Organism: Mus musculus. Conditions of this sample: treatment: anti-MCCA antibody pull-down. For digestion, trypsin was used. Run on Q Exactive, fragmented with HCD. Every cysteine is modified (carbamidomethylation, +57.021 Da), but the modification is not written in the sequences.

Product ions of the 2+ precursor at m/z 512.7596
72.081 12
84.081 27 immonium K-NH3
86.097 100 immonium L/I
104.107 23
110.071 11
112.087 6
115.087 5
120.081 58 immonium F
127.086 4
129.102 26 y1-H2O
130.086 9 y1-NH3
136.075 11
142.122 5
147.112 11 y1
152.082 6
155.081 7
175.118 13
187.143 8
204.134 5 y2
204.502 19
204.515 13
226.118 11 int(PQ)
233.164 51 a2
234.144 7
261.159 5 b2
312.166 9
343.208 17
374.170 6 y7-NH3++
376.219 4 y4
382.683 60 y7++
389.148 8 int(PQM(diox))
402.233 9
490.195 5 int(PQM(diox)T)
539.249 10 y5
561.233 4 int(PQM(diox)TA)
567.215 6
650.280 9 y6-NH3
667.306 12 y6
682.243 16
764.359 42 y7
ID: FIPQM(diox)TAGK
Estimated confidence: 0.90
Monoisotopic mass: 1023.5059 Da | Explained intensity: 69% | Cleavages seen: 6 of 8 | Source protein: Long-chain specific acyl-CoA dehydrogenase, mitochondrial (Acadl, P51174) | Location: 157-165 | Stretches of unproven order: F1-I2, T6-A7